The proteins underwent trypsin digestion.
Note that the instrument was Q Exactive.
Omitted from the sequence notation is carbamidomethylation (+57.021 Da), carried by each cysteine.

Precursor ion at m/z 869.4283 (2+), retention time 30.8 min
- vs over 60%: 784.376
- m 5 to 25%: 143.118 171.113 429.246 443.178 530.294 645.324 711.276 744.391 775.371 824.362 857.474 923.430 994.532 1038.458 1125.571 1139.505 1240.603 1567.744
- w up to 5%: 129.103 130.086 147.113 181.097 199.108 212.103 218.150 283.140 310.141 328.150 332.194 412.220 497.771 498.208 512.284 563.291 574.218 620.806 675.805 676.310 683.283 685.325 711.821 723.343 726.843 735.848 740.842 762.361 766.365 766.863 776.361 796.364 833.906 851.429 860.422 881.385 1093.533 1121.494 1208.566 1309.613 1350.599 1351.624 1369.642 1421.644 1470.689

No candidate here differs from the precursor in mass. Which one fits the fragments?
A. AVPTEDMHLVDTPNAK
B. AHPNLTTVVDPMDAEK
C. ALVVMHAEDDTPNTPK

The answer is A, AVPTEDMHLVDTPNAK.

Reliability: 99%
Fragment matches: 147.11 y1, 218.15 y2, 332.19 y3, 429.25 y4, 530.29 y5, 645.32 y6, 744.39 y7, 857.47 y8, 994.53 y9, 497.77 y9^2+, 1125.57 y10, 563.29 y10^2+, 1240.60 y11, 620.81 y11^2+, 1369.64 y12, 685.33 y12^2+, 1470.69 y13, 735.85 y13^2+, 1567.74 y14, 784.38 y14^2+, 833.91 y15^2+, 171.11 b2, 881.39 b8, 1093.53 b10, 1208.57 b11, 1309.61 b12, 129.10 y1-H2O, 130.09 y1-NH3, 412.22 y4-NH3, 512.28 y5-H2O, 1351.62 y12-H2O, 726.84 y13-H2O^2+, 775.37 y14-H2O^2+, 143.12 a2, 860.42 parent-H2O^2+, 181.10 internal PT-H2O, 199.11 internal PT, 212.10 internal PN, 283.14 internal PNA, 310.14 internal PTE-H2O, 328.15 internal PTE, 443.18 internal PTED, 574.22 internal PTEDM, 711.28 internal PTEDMH